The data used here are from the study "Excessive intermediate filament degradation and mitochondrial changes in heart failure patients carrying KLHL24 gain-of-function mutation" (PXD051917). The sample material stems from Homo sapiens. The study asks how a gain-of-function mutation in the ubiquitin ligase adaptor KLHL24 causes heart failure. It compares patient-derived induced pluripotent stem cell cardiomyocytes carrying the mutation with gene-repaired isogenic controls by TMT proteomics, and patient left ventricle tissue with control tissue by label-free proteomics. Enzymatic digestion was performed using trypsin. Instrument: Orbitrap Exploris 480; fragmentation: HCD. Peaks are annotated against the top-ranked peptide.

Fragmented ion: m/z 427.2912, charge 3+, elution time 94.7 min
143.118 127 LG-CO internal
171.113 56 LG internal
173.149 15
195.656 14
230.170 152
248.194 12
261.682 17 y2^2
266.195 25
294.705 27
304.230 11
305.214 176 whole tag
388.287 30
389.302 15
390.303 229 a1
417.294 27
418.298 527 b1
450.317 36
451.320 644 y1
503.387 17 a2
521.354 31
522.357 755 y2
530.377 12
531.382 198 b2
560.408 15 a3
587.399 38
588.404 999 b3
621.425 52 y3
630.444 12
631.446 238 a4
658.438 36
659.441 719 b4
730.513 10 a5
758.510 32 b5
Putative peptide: [+304.2071]-ILGAVAK[+304.2071] [90%] or [+304.2071]-IIGAVAK[+304.2071] [10%]
Leucine and isoleucine cannot be told apart here.
Mods: a TMTpro tag on the N-terminus and a TMTpro tag on K7; Theoretical neutral mass: 1278.8521 Da; Cleavages seen: 6 of 6; Order not fixed by the main ion series: none